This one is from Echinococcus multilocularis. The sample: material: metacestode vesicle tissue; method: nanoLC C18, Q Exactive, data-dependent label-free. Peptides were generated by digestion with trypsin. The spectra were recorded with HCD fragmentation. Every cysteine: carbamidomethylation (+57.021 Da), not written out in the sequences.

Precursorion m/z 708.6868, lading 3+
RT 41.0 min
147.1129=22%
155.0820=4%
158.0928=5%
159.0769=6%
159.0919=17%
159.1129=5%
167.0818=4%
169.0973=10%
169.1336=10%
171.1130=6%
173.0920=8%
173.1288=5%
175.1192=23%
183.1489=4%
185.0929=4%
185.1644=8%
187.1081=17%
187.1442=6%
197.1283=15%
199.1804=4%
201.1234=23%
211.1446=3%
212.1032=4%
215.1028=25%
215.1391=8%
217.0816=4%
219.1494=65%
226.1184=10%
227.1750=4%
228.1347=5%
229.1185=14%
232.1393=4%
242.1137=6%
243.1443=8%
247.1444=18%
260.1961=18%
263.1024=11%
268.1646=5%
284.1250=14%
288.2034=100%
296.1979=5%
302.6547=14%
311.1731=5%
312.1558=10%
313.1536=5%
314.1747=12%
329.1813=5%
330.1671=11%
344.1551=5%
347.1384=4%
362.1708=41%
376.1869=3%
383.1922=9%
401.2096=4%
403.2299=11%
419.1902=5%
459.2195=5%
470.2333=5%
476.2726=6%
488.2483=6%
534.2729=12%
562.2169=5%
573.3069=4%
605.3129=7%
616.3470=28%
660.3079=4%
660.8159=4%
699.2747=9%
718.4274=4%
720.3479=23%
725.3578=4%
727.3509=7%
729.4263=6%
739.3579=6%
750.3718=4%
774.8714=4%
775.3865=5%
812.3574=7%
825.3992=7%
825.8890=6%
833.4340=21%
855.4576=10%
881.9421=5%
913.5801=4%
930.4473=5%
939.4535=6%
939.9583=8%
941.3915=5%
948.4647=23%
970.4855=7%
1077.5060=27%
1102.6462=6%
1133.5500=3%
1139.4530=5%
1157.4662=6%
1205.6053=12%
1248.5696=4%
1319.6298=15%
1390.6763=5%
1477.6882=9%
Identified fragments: 175.1192 -> y1 +R | 288.2034 -> y2 +L | 403.2299 -> y3 +D | 534.2729 -> y4 +M | 720.3479 -> y5 +W | 833.4340 -> y6 +L | 948.4647 -> y7 +D | 1077.5060 -> y8 +E | 1205.6053 -> y9 +K | 1319.6298 -> y10 +N | 1390.6763 -> y11 +A | 739.3579 -> y12++ +S | 774.8714 -> y13++ +A | 825.3992 -> y14++ +T | 881.9421 -> y15++ +L | 939.4535 -> y16++ +D | 247.1444 -> b2 +VF | 362.1708 -> b3 +D | 158.0928 -> y1-NH3 | 930.4473 -> y7-H2O | 344.1551 -> b3-H2O | 219.1494 -> a2 | 155.0820 -> int. TA-H2O | 159.0769 -> int. AS | 173.0920 -> int. TA | 187.1442 -> int. LT-CO | 197.1283 -> int. LT-H2O | 201.1234 -> int. DL-CO | 215.1391 -> int. LT | 229.1185 -> int. DL | 243.1443 -> int. NK | 263.1024 -> int. FD | 312.1558 -> int. DLT-H2O | 330.1671 -> int. DLT | 376.1869 -> int. FDL | 159.0919 -> W immonium | 939.9583 -> y16++ isotope
Rank 1: VFDLTASANKEDLWMDLR - very strong
Monoisotopic mass: 2123.0357 Da
Error: +1.3 ppm
Bond coverage: 16 of 17
Taxon: Echinococcus multilocularis
Order not shown by the fragments: V1-F2